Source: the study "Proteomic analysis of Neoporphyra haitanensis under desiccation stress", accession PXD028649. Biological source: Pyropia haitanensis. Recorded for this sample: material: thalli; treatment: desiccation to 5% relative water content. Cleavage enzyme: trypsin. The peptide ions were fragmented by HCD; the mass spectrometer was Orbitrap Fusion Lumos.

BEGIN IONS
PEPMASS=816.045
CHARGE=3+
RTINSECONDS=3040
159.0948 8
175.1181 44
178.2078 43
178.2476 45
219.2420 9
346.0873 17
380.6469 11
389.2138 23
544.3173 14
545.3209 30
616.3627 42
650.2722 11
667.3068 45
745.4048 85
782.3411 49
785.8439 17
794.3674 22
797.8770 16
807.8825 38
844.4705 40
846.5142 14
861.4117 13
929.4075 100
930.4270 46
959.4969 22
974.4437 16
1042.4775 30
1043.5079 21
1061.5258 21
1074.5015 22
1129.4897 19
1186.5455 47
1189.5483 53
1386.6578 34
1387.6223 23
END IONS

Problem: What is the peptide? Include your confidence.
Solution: RVAAFAEVDDDAGSLFDYDVDR
ID confidence: 99%
Alternative assignments: nothing close

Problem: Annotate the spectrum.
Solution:
  175.12 y1
  346.09 internal DDD
  389.21 y3
  545.32 b5
  616.36 b6
  650.27 y5-NH3
  667.31 y5
  745.40 b7
  782.34 y6
  844.47 b8
  929.41 y7
  959.50 b9
  1042.48 y8
  1074.50 b10
  1186.55 y10
  1189.55 b11
  1387.62 b14-NH3

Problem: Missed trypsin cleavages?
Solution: The count is 1, after R1.

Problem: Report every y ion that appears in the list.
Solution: y1, y3, y5, y6, y7, y8 and y10.

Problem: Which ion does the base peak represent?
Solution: Ion y7 is the peak at m/z 929.4075: the last 7 residues (FDYDVDR), charge 1+.